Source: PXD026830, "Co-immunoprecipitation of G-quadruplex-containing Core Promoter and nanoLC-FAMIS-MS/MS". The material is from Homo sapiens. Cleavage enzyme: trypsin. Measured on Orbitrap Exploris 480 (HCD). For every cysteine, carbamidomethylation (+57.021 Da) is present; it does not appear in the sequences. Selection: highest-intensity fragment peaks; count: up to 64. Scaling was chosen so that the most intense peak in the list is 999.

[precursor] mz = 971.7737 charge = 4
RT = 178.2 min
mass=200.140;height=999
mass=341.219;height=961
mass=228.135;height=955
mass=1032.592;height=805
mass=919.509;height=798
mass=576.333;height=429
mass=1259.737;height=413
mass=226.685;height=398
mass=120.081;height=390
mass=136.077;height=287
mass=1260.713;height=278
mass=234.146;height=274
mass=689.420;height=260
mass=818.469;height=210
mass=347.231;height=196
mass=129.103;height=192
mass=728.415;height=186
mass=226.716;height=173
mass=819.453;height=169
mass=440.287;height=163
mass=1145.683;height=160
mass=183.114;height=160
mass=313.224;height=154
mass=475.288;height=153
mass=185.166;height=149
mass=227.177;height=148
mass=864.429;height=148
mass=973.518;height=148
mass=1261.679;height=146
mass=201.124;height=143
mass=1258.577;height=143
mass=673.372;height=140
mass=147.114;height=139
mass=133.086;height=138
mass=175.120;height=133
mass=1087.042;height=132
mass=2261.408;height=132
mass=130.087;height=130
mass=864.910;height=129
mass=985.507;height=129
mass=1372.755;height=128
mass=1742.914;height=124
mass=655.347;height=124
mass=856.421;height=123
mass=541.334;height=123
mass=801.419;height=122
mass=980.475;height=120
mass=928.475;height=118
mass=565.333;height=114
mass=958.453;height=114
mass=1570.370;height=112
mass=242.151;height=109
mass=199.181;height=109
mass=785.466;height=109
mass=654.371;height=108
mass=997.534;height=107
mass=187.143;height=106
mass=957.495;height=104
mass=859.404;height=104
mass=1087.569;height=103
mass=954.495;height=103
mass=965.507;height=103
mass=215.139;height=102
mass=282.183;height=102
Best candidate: NLLVTMLIDQLCGRDPTLTDELLNILTELTQLSK
Confidence in the match: confident, 99%
Chemical formula: C169H291N43O56S2
Calculated monoisotopic mass: 3883.0686 Da
Mass error: -0.8 ppm
Matched intensity: 63%
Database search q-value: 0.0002
Protein: Acetyl-CoA carboxylase 1 (ACACA, Q13085)
Position in protein: 1038-1071
Species: Homo sapiens
Precursor neutral mass: 3883.066 Da
Residues the ladder does not order: N1-L2, M6-L7, I8-D15, P16-L23
Fragment assignments: 147.11 [y1+], 234.15 [y2+], 347.23 [y3+], 475.29 [y4+], 576.33 [y5+], 689.42 [y6+], 818.47 [y7+], 919.51 [y8+], 1032.59 [y9+], 1145.68 [y10+], 1259.74 [y11+], 228.14 [b2+], 341.22 [b3+], 440.29 [b4+], 541.33 [b5+], 785.47 [b7+], 1742.91 [b15+], 129.10 [y1-H2O+], 130.09 [y1-NH3+], 654.37 [b6-H2O+], 655.35 [b6-NH3+], 200.14 [a2+], 313.22 [a3+], 183.11 [VT-H2O internal], 187.14 [TL-CO internal], 199.18 [LL-CO internal], 201.12 [VT internal], 215.14 [TL internal], 227.18 [LL internal], 242.15 [QL internal]